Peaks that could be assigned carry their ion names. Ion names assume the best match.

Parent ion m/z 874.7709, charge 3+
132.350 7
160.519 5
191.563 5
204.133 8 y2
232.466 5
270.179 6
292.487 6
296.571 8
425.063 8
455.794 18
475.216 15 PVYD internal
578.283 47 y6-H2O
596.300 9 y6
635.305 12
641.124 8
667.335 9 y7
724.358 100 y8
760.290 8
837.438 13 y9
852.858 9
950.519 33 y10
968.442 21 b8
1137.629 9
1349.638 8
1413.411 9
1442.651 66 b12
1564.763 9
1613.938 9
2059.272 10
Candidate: (ac)-MNPTQKPEPVYDMVILGASGFTGK
Conf.: 0.90
Modified residues: acetylation on the N-terminus | Molecular formula: C117H184N28O36S2 | Theoretical neutral mass: 2621.2869 Da | Cleavages seen: 8 of 23 | From protein: Probable mitochondrial saccharopine dehydrogenase-like oxidoreductase At5g39410 (At5g39410, Q8LGI2) | Precursor neutral mass: 2621.291 Da | Order taken from the database: M1-E8, P9-D12, M13-V14, S19-T22, G23-K24

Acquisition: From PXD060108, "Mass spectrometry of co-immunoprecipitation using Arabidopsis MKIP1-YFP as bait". This sample is of Arabidopsis thaliana origin. Sample conditions: strain: Col-0; extract: anti-YFP co-immunoprecipitate. Proteins were subjected to digestion with trypsin. Instrument = Q Exactive. The software merged each recognised isotope cluster into one peak at charge 1.